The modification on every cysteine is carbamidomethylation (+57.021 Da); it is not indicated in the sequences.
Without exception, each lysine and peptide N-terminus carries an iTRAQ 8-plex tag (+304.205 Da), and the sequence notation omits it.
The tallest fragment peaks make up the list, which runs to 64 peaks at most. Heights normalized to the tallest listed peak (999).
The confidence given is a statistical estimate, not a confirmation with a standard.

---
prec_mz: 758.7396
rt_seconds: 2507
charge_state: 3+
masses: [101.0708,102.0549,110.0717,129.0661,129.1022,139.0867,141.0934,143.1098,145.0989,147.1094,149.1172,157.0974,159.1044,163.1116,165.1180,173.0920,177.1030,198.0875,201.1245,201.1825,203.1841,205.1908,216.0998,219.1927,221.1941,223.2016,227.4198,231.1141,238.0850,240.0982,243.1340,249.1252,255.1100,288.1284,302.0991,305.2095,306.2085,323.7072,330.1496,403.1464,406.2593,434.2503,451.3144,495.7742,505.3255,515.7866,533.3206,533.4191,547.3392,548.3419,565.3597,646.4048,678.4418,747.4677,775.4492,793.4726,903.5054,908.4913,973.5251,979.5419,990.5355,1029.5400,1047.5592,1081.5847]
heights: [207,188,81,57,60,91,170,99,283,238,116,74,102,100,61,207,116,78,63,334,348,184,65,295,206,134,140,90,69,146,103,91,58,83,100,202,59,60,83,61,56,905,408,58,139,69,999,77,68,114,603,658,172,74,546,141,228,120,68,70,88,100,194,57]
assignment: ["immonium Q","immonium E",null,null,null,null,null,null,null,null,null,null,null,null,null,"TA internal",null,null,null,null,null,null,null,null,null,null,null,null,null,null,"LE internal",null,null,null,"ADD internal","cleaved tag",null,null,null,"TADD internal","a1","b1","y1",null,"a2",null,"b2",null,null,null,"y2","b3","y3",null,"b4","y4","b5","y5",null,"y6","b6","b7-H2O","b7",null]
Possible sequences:
1) EVLEQSGFTADDINK, probability 99%
Mods: only the fixed ones
Mass error: -1.4 ppm
Matched intensity: 57%
Protein: Heat shock 70 kDa protein 14 (HSPA14, A0A8C2R3H5)
Location: 317-331
Organism: Capra hircus
Precursor neutral mass: 2273.197 Da
Order not fixed by the main ion series: F8-T9

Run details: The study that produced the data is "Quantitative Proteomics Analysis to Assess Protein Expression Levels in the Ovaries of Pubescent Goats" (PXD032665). The specimen is from Capra hircus. Sample details: strain: Anhui white goat; material: ovary; itraq mix: prepubertal and pubertal ovaries. The proteins underwent trypsin digestion. The instrument in this experiment was Q Exactive HF.